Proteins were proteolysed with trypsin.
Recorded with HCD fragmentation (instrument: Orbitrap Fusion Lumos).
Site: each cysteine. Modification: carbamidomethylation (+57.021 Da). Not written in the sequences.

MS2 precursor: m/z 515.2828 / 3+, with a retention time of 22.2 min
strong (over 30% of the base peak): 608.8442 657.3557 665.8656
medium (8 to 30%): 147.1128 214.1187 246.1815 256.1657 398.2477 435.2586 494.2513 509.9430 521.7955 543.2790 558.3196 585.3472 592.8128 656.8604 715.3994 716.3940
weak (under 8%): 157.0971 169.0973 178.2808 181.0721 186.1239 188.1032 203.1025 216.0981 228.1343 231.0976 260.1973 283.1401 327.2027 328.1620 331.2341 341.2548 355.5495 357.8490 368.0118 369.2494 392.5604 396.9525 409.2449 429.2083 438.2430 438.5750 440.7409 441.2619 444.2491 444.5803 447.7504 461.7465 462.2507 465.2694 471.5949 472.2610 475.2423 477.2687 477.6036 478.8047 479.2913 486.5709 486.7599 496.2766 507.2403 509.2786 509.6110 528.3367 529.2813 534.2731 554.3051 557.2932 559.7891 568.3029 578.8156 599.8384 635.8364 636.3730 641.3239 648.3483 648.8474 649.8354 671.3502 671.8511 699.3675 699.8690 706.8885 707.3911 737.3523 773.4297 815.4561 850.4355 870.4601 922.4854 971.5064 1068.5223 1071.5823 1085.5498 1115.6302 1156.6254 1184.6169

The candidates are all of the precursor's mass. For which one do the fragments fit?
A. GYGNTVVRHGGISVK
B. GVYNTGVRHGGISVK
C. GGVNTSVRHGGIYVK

C; GGVNTSVRHGGIYVK.

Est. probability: 99%
Ions assigned: 147.11 -> y1, 157.10 -> internal-GV, 186.12 -> a3, 188.10 -> internal-NT-CO, 214.12 -> b3, 216.10 -> internal-NT, 228.13 -> internal-GGI, 246.18 -> y2, 328.16 -> b4, 409.24 -> y3, 429.21 -> b5, 444.25 -> y12 3+, 444.58 -> y12 3+ iso1, 465.27 -> y8 2+, 477.27 -> y13 3+, 477.60 -> y13 3+ iso1, 496.28 -> y14 3+, 509.28 -> p-H2O 3+, 509.61 -> p-NH3 3+, 509.94 -> p-NH3 3+ iso1, 558.32 -> y10 2+, 559.79 -> b12-NH3 2+, 568.30 -> b12 2+, 599.84 -> y11-H2O 2+, 608.84 -> y11 2+, 636.37 -> y6, 641.32 -> b13-NH3 2+, 649.84 -> b13 2+, 656.86 -> y12-H2O 2+, 657.36 -> y12-NH3 2+, 665.87 -> y12 2+, 699.37 -> b14 2+, 699.87 -> b14 2+ iso1, 706.89 -> y13-NH3 2+, 707.39 -> y13-NH3 2+ iso1, 715.40 -> y13 2+, 773.43 -> y7, 1115.63 -> y10